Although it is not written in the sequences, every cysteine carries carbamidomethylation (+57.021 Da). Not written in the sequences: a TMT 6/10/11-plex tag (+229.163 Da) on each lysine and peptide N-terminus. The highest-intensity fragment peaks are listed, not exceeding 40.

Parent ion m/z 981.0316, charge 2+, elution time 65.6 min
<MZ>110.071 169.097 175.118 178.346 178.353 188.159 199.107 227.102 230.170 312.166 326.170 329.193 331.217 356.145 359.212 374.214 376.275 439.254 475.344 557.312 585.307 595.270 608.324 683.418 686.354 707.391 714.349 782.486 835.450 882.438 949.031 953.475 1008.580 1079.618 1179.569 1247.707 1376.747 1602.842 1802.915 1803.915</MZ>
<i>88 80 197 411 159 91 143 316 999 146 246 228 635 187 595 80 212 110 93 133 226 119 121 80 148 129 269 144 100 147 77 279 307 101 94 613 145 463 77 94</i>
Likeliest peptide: EPEEPAAPEVLLQPGR [very strong]
Molecular formula: C84[13C]4H142N21[15N]O28
Calculated mass: 1960.0468 Da
Precursor mass error: +0.9 ppm
Share of listed intensity explained: 80%
Backbone bonds with an ion: 9 of 15
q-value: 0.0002
Source protein: DENN domain-containing protein 11 (DENND11, A4D1U4)
Protein's organism: Homo sapiens
Residues the ladder does not order: P2-E3, P5-A6, P8-E9, L11-Q13, P14-G15
Assigned peaks:
  169.097 PA internal
  175.118 y(1)
  199.107 PE-28 internal
  227.102 PE internal
  230.170 tag ion
  312.166 y(3)-17
  326.170 PEV internal
  329.193 y(3)
  331.217 a(1)
  356.145 PEE internal
  359.212 b(1)
  439.254 PEVL internal
  557.312 a(3)
  585.307 b(3)
  595.270 PEEPAA internal
  683.418 y(6)
  686.354 a(4)
  714.349 b(4)
  782.486 y(7)
  882.438 b(6)
  953.475 b(7)
  1008.580 y(9)
  1079.618 y(10)
  1179.569 b(9)
  1247.707 y(12)
  1376.747 y(13)
  1602.842 y(15)

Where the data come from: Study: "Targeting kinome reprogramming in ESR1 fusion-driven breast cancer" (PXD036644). The study's record names Homo sapiens and Mus musculus. The digest was prepared with trypsin. Fragmentation by HCD; spectra measured on LTQ Orbitrap.